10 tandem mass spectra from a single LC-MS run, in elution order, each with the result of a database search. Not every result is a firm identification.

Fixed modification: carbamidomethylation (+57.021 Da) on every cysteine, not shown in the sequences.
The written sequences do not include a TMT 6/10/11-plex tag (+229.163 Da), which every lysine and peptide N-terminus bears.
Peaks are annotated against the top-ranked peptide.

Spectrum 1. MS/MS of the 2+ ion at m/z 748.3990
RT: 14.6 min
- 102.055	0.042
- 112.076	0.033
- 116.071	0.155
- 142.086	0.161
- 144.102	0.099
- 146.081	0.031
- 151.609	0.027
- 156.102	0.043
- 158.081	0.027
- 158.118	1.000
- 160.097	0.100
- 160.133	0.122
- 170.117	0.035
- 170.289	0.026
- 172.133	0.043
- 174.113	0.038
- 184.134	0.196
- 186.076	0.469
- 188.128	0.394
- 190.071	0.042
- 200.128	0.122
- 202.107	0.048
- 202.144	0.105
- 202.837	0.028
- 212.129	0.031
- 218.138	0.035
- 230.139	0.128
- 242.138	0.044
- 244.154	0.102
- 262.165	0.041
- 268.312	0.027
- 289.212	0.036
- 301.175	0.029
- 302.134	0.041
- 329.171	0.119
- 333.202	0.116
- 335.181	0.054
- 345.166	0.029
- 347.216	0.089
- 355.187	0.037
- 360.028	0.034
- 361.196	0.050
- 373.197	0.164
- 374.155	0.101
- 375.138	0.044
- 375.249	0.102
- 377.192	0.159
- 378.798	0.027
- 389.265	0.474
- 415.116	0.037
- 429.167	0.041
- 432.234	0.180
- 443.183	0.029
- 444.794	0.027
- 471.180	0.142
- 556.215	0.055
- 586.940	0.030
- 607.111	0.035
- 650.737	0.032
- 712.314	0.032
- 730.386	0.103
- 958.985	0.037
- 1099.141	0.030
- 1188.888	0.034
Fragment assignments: nothing assigned
Putative peptide: no peptide assigned

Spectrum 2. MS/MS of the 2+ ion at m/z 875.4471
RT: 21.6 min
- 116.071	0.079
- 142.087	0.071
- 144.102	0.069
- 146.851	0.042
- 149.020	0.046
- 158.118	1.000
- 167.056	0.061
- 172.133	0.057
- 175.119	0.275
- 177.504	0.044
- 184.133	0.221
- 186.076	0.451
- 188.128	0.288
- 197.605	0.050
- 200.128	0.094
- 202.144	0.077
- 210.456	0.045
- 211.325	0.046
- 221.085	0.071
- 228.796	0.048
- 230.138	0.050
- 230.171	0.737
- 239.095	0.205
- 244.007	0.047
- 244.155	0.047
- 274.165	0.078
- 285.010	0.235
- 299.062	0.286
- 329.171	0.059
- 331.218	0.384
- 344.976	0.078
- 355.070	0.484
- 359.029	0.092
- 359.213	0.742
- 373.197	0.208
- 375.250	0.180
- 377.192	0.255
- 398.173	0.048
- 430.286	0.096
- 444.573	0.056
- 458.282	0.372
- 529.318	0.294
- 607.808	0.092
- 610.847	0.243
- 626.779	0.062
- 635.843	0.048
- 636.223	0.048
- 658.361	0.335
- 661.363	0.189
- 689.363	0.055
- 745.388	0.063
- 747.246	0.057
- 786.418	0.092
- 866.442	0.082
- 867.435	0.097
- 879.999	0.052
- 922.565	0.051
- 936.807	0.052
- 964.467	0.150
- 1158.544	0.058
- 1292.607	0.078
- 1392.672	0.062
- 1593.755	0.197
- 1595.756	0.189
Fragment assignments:
y1 +R	175.119
y6	661.363
y9 +SSE	964.467
y12 +AEQ	1292.607
b1 +E	359.213
b2 +V	458.282
b3 +A	529.318
b4 +E	658.361
b5 +Q	786.418
b9-H2O	1158.544
a1	331.218
a2	430.286
p-H2O²⁺	866.442
tag ion	230.171
Putative peptide: EVAEQSSESVQTAR (confidence 0.80)

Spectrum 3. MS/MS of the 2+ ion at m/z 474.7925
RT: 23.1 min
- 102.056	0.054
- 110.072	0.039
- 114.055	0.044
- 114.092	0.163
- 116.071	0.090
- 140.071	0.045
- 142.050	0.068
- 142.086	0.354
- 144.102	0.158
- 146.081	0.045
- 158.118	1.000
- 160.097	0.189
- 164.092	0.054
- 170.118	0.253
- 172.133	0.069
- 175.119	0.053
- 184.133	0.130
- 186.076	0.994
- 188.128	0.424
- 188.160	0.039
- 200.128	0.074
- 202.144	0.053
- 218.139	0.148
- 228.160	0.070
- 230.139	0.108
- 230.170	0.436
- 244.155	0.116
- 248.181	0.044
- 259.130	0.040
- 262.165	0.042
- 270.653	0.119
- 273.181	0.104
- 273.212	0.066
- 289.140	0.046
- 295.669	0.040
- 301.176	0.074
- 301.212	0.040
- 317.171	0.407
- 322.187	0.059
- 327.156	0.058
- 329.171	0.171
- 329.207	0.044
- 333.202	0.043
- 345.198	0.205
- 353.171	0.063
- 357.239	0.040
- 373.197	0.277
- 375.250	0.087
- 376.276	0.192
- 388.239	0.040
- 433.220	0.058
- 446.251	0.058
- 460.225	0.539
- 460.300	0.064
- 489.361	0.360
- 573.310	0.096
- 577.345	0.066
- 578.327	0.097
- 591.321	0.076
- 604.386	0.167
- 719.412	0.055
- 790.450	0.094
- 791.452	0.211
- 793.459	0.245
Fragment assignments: nothing assigned
Putative peptide: unknown

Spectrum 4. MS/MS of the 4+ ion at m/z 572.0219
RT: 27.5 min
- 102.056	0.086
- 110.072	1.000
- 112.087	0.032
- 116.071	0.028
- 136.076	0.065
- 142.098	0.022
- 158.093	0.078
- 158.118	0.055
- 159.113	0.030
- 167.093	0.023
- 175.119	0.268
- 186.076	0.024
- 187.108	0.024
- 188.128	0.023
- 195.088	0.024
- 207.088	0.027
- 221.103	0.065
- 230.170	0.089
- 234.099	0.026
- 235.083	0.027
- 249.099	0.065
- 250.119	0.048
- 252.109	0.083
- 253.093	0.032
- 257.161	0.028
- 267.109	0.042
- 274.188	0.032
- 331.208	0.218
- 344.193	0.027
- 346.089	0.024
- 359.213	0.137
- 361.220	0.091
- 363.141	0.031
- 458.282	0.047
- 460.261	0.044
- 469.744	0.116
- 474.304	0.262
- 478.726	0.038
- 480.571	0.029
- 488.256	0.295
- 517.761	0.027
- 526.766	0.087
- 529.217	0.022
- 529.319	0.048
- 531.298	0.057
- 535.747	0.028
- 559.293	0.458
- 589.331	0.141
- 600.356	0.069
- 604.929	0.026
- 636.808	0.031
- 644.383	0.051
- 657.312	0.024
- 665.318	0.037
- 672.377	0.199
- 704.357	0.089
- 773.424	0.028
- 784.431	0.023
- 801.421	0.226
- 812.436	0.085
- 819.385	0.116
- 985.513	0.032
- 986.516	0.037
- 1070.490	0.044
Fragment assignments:
y1 +R	175.119
y2 +V	274.188
y3 +S	361.220
y4 +L	474.304
y5 +D	589.331
y6 +D	704.357
y7 +D	819.385
y8²⁺ +H	478.726
y10 +GG	1070.490
y10²⁺	535.747
b1 +E	359.213
b2 +E	488.256
b3 +A	559.293
b4 +I	672.377
b5 +E	801.421
b6²⁺ +H	469.744
b7²⁺ +N	526.766
b9²⁺ +YG	636.808
b10²⁺ +G	665.318
y1-NH3	158.093
y2-NH3	257.161
y3-NH3	344.193
b7-H2O²⁺	517.761
a2	460.261
a3	531.298
a4	644.383
a5	773.424
int SV-CO	159.113
int GH-CO	167.093
int SV	187.108
int GH	195.088
int EH-H2O	249.099
int HN	252.109
int HD	253.093
int EH	267.109
int DDD	346.089
E immonium	102.056
H immonium	110.072
R-NH3 immonium	112.087
Y immonium	136.076
tag ion	230.170
Putative peptide: EEAIEHNYGGHDDDLSVR (confidence 0.99)
Chemical formula: C93[13C]4H146N27[15N]O36
Calculated monoisotopic mass: 2284.0559 Da
Precursor mass error: +1.1 ppm

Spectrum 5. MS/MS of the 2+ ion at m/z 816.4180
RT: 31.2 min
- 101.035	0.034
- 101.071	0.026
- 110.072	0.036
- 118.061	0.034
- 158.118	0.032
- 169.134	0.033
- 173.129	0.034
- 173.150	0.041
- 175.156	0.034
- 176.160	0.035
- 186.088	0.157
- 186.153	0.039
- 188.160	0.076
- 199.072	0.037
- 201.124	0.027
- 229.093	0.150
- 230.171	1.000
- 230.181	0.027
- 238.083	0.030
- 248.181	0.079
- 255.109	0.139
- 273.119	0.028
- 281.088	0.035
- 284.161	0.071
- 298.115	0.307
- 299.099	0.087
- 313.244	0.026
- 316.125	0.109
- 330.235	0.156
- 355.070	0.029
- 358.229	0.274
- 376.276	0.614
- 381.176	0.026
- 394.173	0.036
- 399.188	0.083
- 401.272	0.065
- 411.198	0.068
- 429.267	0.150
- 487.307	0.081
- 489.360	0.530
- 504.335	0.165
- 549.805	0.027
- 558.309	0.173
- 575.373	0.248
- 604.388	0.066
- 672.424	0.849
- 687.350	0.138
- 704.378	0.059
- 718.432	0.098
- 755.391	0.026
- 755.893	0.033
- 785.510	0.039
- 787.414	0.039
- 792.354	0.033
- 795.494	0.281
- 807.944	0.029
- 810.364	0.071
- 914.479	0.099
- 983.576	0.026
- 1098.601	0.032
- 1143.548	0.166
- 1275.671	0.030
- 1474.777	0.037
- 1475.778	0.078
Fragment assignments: nothing assigned
Putative peptide: not identified
Some peaks fit a peptide that may have been co-isolated: QAEEQVNDLK/2 at m/z 816.46, with y1 376.276, b2 429.267, y2 489.360, b3 558.309, y3 604.388, b4 687.350, y4 718.432, b6 914.479, b8 1143.548

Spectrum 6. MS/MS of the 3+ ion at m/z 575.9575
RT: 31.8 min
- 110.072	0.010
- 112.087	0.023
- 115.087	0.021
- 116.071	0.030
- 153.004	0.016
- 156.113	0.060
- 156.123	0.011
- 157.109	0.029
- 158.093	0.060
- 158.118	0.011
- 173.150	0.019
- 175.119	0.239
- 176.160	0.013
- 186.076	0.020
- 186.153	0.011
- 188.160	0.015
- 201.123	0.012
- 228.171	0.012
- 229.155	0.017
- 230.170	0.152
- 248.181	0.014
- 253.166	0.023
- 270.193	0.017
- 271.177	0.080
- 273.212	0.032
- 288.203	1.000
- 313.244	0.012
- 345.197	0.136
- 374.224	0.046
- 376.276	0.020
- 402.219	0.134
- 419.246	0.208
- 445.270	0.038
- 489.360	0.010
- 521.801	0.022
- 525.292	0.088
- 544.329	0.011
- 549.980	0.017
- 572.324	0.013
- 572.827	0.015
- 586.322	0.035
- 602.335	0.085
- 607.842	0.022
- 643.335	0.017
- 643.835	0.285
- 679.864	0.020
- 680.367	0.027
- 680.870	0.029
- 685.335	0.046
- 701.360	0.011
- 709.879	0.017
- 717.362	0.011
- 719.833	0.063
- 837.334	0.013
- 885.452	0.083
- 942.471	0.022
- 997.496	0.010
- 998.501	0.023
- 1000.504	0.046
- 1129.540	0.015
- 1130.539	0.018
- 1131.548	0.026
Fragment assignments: nothing assigned
Putative peptide: no peptide assigned

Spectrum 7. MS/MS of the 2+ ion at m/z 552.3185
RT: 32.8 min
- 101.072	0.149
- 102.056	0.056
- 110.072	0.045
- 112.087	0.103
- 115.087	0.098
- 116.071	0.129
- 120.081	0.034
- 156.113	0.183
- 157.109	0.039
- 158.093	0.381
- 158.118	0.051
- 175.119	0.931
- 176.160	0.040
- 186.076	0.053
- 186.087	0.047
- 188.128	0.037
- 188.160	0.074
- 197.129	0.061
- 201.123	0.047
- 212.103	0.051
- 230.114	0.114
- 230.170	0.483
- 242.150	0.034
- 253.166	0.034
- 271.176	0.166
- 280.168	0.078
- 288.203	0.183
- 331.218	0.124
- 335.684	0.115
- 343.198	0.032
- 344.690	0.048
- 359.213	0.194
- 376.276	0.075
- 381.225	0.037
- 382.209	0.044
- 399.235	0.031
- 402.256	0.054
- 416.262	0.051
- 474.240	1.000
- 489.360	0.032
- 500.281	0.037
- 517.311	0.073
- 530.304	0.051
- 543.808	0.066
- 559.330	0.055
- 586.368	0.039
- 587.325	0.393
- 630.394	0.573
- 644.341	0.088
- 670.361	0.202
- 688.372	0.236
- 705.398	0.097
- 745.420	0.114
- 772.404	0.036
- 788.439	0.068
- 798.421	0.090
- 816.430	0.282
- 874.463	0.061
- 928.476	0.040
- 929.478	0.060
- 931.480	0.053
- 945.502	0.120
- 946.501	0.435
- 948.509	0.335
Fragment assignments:
y1 +R	175.119
y2 +L	288.203
y3 +Q	416.262
y4 +T	517.311
y5 +I	630.394
y6 +D	745.420
b1 +E	359.213
b2 +D	474.240
b3 +I	587.325
b4 +T	688.372
b5 +Q	816.430
y1-H2O	157.109
y1-NH3	158.093
y2-NH3	271.176
y3-NH3	399.235
y4-NH3	500.281
b4-H2O	670.361
b5-H2O	798.421
a1	331.218
a3	559.330
a5	788.439
p-NH3²⁺	543.808
int TQ-H2O	212.103
int TQ	230.114
int QL	242.150
int ITQ	343.198
Q immonium	101.072
E immonium	102.056
R-NH3 immonium	112.087
tag ion	230.170
Putative peptide: EDITQLR (confidence 0.99)
Chemical formula: C44[13C]4H83N12[15N]O16
Calculated monoisotopic mass: 1102.6185 Da
Precursor mass error: +3.5 ppm

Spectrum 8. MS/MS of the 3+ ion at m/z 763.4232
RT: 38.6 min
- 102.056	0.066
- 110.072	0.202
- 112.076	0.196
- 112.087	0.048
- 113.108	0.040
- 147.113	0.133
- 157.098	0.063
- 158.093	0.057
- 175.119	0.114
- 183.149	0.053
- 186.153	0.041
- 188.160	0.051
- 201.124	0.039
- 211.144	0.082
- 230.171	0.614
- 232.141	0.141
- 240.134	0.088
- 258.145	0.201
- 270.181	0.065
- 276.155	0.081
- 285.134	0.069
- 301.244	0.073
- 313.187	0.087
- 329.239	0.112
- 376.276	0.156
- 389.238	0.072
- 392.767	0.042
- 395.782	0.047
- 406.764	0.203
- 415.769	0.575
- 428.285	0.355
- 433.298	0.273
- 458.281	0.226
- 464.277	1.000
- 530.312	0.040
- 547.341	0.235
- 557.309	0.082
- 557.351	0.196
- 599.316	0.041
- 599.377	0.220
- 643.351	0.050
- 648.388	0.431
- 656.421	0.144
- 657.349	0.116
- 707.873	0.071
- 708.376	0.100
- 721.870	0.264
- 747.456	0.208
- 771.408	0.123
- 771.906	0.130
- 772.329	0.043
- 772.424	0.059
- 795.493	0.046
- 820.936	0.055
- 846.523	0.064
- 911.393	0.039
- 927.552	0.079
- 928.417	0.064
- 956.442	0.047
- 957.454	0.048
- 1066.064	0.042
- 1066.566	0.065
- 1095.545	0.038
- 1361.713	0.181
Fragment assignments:
y1 +K	376.276
y2 +G	433.298
y3 +N	547.341
y4 +T	648.388
y5 +V	747.456
y6 +V	846.523
y11	1361.713
b1 +V	329.239
b2 +E	458.281
b3 +V	557.351
b4 +V	656.421
b5²⁺ +R	406.764
b6 +D	927.552
b6²⁺	464.277
b8²⁺ +GE	557.309
b10²⁺ +AE	657.349
b11²⁺ +E	721.870
b12²⁺ +V	771.408
b13²⁺ +V	820.936
y3-NH3	530.312
b5-NH3	795.493
a1	301.244
int VT	201.124
E immonium	102.056
R-NH3 immonium	112.087
tag ion	230.171
b12²⁺ isotope	771.906
Putative peptide: VEVVRDGEAEEVVTNGK (confidence 0.99)
Chemical formula: C92[13C]8H168N24[15N]2O34
Calculated monoisotopic mass: 2287.2425 Da
Precursor mass error: +2.3 ppm

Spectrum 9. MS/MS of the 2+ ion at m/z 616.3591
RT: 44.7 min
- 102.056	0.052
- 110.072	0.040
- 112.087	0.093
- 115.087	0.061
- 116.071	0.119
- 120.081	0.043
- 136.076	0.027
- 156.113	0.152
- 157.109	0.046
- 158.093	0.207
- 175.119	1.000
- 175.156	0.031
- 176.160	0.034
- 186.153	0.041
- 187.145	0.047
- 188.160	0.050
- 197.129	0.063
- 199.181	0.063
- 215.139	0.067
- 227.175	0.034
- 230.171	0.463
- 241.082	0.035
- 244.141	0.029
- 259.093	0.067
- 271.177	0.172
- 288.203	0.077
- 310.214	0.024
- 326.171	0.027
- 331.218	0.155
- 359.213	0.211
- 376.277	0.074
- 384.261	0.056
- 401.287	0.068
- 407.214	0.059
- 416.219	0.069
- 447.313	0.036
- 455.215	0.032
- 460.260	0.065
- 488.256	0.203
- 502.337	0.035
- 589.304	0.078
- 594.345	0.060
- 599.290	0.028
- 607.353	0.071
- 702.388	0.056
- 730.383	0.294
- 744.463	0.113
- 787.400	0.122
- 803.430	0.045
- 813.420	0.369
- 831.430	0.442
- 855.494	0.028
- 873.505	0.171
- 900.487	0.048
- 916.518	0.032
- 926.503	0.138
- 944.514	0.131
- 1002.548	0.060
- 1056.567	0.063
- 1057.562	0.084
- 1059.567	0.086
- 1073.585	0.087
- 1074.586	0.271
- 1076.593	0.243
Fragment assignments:
y1 +R	175.119
y2 +L	288.203
y3 +L	401.287
y4 +T	502.337
y6 +EL	744.463
y7 +E	873.505
b1 +E	359.213
b2 +E	488.256
b4 +EL	730.383
b5 +T	831.430
b6 +L	944.514
y1-H2O	157.109
y1-NH3	158.093
y2-NH3	271.177
y3-NH3	384.261
y7-H2O	855.494
b3-H2O	599.290
b5-H2O	813.420
b6-H2O	926.503
a1	331.218
a2	460.260
a3	589.304
a4	702.388
a5	803.430
a6	916.518
p-H2O²⁺	607.353
int LT-CO	187.145
int LT-H2O	197.129
int LL-CO	199.181
int LT	215.139
int LL	227.175
int EE-H2O	241.082
int EE	259.093
E immonium	102.056
R-NH3 immonium	112.087
tag ion	230.171
Putative peptide: EEELTLLR (confidence 0.90)
Chemical formula: C51[13C]4H95N12[15N]O18
Calculated monoisotopic mass: 1230.7023 Da
Precursor mass error: +1.1 ppm

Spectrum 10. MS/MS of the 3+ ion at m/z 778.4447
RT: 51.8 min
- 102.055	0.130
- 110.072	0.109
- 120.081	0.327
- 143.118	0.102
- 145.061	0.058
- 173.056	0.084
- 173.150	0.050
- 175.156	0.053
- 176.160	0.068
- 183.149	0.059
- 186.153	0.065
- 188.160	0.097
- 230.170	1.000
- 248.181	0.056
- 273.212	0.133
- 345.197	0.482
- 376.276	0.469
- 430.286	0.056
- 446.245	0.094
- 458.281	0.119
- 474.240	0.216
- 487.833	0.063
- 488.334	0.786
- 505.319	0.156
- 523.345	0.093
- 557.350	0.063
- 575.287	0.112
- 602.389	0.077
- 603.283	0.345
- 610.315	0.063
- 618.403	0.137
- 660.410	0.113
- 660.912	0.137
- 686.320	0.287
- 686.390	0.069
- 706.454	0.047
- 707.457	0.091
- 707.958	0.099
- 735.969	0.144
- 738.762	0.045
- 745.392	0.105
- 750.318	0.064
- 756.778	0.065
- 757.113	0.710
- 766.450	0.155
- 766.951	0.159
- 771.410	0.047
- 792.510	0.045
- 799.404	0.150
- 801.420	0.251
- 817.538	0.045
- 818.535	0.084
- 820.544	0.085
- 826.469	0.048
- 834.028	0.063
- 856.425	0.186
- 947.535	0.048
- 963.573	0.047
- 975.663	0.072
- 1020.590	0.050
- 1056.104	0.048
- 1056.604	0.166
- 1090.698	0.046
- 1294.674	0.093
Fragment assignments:
y1 +K	376.276
y2 +E	505.319
y3 +L	618.403
y4 +K	975.663
y4²⁺	488.334
y5 +D	1090.698
y6²⁺ +L	602.389
y8²⁺ +PI	707.457
y9²⁺ +G	735.969
y10²⁺ +I	792.510
b1 +D	345.197
b2 +E	474.240
b3 +E	603.283
b4 +M[Oxidation]	750.318
b4-CH4SO	686.320
b5-CH4SO	799.404
b6-CH4SO	856.425
b10-CH4SO	1294.674
a2	446.245
a3	575.287
p-CH4SO³⁺	757.113
E immonium	102.055
tag ion	230.170
y8²⁺ isotope	707.958
Putative peptide: DEEM[Oxidation]IGPILDKLEK (confidence 0.99)
Chemical formula: C95[13C]12H180N19[15N]3O32S
Calculated monoisotopic mass: 2332.3168 Da
Precursor mass error: -2.0 ppm

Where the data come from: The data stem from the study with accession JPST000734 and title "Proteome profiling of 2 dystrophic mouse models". The sample analysed here came from Mus musculus. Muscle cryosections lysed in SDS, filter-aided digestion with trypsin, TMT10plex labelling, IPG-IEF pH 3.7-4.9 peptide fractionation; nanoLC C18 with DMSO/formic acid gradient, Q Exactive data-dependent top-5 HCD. Experimental condition: strain: C57BL/6 background; material: tibialis anterior muscle; health: mixed: healthy and Duchenne muscular dystrophy models; multiplexed genotypes: wild type, mdx, mdx52 (3 mice each); fraction: IEF fraction 28. Peptides were generated by digestion with trypsin. Acquisition: HCD on Q Exactive.